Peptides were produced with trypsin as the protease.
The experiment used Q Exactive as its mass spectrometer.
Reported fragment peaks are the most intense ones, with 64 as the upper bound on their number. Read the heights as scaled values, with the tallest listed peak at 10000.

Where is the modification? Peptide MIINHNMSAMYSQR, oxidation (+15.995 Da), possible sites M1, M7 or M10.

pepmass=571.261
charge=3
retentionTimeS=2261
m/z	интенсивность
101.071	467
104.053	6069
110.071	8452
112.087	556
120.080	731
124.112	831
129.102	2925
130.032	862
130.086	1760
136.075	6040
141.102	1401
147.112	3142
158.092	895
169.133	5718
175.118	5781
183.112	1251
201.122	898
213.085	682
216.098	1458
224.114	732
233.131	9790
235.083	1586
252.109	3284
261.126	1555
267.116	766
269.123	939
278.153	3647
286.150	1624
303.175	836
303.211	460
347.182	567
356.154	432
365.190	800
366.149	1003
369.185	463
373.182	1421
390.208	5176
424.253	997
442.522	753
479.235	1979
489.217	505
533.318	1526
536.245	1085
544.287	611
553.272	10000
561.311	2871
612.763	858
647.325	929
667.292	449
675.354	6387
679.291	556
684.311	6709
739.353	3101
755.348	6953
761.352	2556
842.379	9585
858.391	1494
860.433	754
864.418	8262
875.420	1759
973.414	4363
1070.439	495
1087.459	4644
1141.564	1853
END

The ions b6 at 739.353, y8 at 973.414 and y9 at 1087.459 fit M1 and not M7. Fits M1, not M10: y5 at 684.311, y6 at 755.348 and y7 at 842.379. The site is M1, that is, M(ox)IINHNMSAMYSQR.

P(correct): 0.99
Fragment matches:
175.118 → y1
303.175 → y2
390.208 → y3
553.272 → y4
684.311 → y5
755.348 → y6
842.379 → y7
973.414 → y8
1087.459 → y9
612.763 → y10++
261.126 → b2
739.353 → b6
158.092 → y1-NH3
286.150 → y2-NH3
373.182 → y3-NH3
536.245 → y4-NH3
1070.439 → y9-NH3
424.253 → b4-CH4SO
561.311 → b5-CH4SO
675.354 → b6-CH4SO
233.131 → a2
216.098 → SQ internal
224.114 → NH-CO internal
252.109 → NH internal
365.190 → INH internal
366.149 → NHN internal
479.235 → INHN internal
101.071 → immonium Q
104.053 → immonium M
110.071 → immonium H
112.087 → immonium R-NH3
136.075 → immonium Y